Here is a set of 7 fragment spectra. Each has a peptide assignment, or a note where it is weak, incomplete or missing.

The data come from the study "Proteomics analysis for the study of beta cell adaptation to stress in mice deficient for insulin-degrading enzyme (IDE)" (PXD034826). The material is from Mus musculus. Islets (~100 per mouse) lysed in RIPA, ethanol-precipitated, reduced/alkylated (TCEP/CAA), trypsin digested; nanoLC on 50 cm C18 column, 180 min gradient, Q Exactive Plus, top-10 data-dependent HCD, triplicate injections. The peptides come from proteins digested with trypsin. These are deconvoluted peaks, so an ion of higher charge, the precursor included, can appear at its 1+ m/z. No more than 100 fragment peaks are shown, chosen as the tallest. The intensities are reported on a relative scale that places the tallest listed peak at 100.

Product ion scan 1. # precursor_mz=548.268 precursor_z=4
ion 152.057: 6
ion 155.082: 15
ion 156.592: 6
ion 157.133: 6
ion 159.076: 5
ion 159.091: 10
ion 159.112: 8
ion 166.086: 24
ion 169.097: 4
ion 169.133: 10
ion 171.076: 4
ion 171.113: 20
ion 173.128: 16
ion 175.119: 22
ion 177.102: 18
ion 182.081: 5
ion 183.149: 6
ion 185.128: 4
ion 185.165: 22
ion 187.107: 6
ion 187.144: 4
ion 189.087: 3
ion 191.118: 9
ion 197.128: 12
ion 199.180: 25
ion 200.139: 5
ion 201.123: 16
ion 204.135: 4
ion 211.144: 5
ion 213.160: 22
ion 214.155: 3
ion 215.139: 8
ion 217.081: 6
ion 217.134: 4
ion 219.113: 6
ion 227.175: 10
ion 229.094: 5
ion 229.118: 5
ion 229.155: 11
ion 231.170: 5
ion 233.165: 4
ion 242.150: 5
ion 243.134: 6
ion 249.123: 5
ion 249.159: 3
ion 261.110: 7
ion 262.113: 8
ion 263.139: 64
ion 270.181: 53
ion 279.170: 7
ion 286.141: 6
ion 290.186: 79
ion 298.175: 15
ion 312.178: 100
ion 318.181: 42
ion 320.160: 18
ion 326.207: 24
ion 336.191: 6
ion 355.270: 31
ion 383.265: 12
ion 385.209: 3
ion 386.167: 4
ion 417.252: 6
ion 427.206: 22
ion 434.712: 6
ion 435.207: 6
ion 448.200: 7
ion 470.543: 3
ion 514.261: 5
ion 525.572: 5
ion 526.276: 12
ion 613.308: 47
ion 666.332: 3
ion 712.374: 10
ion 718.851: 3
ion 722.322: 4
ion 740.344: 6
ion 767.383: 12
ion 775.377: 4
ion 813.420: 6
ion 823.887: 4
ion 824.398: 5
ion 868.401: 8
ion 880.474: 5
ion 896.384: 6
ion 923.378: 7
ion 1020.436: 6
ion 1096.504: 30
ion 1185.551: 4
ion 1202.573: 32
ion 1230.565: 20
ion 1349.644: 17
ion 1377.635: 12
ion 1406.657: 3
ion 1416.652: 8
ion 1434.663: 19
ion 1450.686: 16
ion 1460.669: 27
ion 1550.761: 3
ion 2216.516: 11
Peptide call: NNEDVSIIPPLFTVSVDHR with a calcium ion in place of two protons (+37.947 Da) (unlocalised) (confidence 0.90)
Fragment annotation: y1 175.119, y2 312.178, y2++ 156.592, y3 427.206, y4 526.276, y5 613.308, y6 712.374, y7 813.420, b2 229.094, b8 923.378, b9 1020.436, b11 1230.565, b12 1377.635, b13-H2O 1460.669, a11 1202.573, a12 1349.644

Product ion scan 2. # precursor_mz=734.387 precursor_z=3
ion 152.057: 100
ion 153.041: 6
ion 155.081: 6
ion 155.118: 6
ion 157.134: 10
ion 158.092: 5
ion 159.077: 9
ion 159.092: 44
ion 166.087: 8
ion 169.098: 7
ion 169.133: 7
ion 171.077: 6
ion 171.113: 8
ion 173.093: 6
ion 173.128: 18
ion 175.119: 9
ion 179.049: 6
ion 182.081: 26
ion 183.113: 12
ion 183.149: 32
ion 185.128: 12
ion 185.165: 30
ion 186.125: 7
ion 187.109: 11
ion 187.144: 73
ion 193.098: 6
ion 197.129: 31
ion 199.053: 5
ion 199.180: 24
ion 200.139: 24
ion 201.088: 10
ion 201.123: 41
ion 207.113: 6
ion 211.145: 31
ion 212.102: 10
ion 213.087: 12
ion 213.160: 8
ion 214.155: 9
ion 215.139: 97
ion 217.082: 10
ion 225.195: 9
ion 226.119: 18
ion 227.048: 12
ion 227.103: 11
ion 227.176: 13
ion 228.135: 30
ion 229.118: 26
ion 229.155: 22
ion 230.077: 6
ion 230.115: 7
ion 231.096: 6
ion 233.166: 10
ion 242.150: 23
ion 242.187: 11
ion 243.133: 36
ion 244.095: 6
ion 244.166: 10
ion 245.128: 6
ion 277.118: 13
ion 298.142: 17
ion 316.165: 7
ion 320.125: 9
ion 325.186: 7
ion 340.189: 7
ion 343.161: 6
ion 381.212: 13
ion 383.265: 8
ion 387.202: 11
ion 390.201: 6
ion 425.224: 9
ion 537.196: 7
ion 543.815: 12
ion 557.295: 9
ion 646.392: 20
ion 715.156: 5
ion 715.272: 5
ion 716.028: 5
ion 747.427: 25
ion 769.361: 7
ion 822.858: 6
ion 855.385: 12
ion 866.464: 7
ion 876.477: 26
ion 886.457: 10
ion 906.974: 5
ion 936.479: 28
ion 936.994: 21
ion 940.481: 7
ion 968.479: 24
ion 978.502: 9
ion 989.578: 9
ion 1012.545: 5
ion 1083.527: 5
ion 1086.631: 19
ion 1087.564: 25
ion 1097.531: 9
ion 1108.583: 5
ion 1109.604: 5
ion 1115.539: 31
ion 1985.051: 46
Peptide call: ELFVQSEIFPLETPAFAIK with a sodium ion in place of a proton (+21.982 Da); the site is not settled (confidence 0.90)
Fragment annotation: y6 646.392, y7 747.427, y8 876.477, y9 989.578, y10 1086.631, y10++ 543.815, b2 243.133, b3 390.201, b7 855.385, b8 968.479, b9 1115.539, y2-H2O 242.187, b9-H2O 1097.531, a2 215.139, a8 940.481, PAF internal 316.165, PLE internal 340.189, PAFA internal 387.202

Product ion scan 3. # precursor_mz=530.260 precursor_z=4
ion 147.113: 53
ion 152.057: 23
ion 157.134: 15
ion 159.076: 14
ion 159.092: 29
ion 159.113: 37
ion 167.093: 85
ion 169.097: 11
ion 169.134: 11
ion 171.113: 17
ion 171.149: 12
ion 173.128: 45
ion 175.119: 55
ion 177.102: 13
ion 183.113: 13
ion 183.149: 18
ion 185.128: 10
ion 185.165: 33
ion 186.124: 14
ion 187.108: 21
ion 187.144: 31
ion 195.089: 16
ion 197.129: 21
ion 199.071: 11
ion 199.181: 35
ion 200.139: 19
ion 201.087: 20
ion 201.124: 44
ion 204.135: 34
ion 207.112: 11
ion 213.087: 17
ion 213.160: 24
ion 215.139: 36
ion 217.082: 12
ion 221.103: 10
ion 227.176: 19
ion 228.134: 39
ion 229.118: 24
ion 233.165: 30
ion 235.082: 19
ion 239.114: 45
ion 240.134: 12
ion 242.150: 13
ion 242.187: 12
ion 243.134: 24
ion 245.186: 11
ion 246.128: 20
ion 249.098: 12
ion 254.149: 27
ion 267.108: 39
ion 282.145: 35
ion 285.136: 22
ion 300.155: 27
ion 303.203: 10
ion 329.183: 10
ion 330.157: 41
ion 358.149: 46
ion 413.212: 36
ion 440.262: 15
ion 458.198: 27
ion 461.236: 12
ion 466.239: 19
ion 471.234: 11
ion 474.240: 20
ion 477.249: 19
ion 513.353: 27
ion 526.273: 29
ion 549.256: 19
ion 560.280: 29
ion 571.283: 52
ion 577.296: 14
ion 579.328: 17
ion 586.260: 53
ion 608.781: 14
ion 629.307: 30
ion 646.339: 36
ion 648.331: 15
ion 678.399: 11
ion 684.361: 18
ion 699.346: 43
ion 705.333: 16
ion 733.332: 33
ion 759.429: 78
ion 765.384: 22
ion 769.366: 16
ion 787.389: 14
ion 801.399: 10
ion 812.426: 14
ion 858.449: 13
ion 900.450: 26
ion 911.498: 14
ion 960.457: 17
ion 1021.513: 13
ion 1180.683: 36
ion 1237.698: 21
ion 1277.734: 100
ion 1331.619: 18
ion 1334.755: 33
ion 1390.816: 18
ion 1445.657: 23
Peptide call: [Carbamidomethyl]-HYLDFINHYANLFHEK (confidence 0.70); else H[Carbamidomethyl]YLDFINHYANLFHEK (confidence 0.20)
The peaks do not settle the modification site.
Fragment annotation under the best match: y1 147.113, y3 413.212, y3++ 207.112, y4 560.280, y7 858.449, y8 1021.513, b1 195.089, b2 358.149, b3 471.234, b4 586.260, b5 733.332, b7 960.457, b8++ 549.256, b10 1331.619, b11 1445.657, y9-NH3++ 571.283, a1 167.093, a2 330.157, a5 705.333

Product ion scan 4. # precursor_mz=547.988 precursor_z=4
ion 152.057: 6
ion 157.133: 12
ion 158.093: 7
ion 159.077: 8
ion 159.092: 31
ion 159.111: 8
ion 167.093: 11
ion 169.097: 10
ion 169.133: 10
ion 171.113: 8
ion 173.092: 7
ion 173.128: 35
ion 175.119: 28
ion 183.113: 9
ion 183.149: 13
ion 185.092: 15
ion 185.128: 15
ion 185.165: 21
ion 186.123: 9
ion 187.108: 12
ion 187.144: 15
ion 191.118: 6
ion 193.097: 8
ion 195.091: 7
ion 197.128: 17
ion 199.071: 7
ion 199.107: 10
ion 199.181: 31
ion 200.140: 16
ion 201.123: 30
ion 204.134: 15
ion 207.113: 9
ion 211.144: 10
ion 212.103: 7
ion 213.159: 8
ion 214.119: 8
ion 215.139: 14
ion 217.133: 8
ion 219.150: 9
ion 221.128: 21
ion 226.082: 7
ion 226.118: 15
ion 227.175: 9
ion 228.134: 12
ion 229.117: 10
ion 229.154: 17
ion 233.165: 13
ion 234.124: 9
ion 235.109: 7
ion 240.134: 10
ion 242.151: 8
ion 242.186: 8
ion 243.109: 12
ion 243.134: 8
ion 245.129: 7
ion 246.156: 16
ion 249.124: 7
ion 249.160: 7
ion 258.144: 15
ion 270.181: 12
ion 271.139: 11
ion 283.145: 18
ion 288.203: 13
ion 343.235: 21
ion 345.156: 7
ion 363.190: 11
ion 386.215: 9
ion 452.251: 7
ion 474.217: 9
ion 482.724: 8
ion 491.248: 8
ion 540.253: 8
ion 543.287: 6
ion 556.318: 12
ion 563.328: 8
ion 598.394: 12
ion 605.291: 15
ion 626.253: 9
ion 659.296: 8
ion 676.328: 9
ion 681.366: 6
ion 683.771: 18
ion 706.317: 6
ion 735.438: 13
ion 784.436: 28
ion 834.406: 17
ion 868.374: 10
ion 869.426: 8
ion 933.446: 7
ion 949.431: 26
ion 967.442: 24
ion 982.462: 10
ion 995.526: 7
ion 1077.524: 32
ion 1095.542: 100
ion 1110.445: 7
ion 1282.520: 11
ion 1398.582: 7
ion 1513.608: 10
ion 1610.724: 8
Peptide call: DPNDHTVC[Carbamidomethyl]YLLFANQSEK with a calcium ion in place of two protons (+37.947 Da) (unlocalised) (confidence 0.40)
Fragment annotation: y3 363.190, y4 491.248, y5 605.291, y6 676.328, b11++ 683.771, b12 1513.608, y2-H2O 258.144, y3-H2O++ 173.092, y4-NH3 474.217, y6-NH3 659.296, a2 185.092

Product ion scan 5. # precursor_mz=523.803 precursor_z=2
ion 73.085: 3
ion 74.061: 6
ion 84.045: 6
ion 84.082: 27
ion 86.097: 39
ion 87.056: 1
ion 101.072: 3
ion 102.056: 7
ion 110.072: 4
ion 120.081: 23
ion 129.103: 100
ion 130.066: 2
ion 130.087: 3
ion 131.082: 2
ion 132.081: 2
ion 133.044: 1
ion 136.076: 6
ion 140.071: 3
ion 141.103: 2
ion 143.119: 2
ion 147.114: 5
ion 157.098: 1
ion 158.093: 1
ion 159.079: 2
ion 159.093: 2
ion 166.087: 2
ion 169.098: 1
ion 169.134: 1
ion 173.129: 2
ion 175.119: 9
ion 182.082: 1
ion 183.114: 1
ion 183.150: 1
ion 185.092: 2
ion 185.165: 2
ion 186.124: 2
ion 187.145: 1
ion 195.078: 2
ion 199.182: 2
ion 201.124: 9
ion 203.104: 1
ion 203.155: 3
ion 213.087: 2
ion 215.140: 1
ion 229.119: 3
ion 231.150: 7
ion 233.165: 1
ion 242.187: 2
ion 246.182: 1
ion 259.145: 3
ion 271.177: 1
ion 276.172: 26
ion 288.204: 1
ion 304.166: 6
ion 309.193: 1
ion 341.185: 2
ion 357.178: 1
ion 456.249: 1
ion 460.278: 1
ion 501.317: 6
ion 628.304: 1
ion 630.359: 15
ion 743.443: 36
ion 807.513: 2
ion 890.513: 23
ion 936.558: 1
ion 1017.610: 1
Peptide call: no reliable match

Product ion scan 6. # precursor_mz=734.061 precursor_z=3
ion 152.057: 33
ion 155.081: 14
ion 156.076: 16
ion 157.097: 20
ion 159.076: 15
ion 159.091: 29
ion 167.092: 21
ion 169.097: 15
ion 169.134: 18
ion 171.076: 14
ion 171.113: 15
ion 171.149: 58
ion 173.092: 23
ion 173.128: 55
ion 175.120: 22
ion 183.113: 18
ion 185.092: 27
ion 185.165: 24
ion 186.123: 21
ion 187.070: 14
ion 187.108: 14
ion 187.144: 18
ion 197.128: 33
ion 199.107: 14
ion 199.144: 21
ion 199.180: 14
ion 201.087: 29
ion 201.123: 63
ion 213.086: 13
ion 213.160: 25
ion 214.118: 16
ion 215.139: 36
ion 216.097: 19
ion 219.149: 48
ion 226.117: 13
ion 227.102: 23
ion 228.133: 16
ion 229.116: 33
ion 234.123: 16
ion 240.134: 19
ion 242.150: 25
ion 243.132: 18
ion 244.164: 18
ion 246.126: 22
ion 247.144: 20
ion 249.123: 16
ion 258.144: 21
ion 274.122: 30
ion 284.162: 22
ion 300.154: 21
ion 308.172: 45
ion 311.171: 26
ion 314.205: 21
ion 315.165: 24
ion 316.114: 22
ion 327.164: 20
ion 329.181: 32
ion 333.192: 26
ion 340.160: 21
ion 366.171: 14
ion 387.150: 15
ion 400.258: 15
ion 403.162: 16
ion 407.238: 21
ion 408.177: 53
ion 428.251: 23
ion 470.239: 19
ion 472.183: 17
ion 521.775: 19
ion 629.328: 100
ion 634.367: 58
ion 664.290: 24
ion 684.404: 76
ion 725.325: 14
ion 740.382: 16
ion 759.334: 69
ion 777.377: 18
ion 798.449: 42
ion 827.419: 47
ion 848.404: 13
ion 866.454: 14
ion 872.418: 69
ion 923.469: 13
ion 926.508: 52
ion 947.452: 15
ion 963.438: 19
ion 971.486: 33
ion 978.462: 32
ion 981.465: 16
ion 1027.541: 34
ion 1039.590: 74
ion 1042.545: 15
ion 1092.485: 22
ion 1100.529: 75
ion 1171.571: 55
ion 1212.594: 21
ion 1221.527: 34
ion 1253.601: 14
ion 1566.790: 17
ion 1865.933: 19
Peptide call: [Carbamidomethyl]-LHVVGAPGGQSLSLSLDDLHK (confidence 0.30); else LH[Carbamidomethyl]VVGAPGGQSLSLSLDDLHK (confidence 0.05)
The peaks do not settle the modification site.
Fragment annotation under the best match: y6 740.382, y7 827.419, y9 1027.541, y15 1566.790, b1 171.113, b2 308.172, b3 407.238, b6 634.367, y8-NH3 923.469, b11-H2O 1042.545, b11-H2O++ 521.775

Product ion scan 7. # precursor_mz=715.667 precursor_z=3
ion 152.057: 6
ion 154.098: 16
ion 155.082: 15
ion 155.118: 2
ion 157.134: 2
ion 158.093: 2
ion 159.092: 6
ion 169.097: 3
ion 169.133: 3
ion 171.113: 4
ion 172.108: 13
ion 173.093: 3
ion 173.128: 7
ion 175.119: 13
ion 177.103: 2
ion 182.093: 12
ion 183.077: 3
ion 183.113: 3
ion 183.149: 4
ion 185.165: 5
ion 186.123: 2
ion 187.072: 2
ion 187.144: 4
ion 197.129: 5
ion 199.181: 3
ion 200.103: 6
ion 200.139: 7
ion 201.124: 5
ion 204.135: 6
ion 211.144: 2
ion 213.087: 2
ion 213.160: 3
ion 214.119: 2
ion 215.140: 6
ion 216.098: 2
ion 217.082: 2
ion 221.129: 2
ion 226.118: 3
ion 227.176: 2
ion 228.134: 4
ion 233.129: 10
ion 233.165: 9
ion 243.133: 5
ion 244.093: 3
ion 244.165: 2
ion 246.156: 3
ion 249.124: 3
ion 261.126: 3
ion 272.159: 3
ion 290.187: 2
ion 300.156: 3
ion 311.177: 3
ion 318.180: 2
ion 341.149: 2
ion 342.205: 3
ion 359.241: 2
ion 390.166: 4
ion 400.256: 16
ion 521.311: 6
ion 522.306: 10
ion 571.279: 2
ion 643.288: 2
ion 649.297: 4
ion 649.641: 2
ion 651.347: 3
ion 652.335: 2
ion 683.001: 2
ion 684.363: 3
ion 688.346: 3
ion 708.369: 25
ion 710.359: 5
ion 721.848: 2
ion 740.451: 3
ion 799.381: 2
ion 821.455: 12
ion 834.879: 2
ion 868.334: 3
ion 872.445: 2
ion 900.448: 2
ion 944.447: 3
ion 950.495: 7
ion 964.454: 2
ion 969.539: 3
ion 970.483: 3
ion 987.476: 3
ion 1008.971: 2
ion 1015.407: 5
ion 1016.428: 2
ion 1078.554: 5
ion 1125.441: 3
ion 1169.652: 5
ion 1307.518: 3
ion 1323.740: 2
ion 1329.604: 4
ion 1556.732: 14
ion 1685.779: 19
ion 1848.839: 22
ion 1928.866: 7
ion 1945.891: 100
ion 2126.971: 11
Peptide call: QAPYENLNDQELGEYLAR, carrying a sodium ion in place of a proton (+21.982 Da) at an undetermined site (confidence 0.90)
Fragment annotation: y1 175.119, y2 246.156, y3 359.241, y4 522.306, y5 651.347, y6 708.369, y7 821.455, y8 950.495, y9 1078.554, y11 1329.604, y12++ 721.848, y13 1556.732, y14 1685.779, y15 1848.839, y16 1945.891, y17++ 1008.971, b2 200.103, y1-NH3 158.093, y14-NH3++ 834.879, y16-NH3 1928.866, y16-H2O++ 964.454, b2-H2O 182.093, b2-NH3 183.077, b11-NH3 1307.518, a2 172.108, AP internal 169.097, LG internal 171.113, GE internal 187.072, NL-CO internal 200.139, EL-CO internal 215.140, EN-CO internal 216.098, NL internal 228.134, PY-CO internal 233.129, EL internal 243.133, EN internal 244.093, PY internal 261.126, ELG internal 300.156, PYE internal 390.166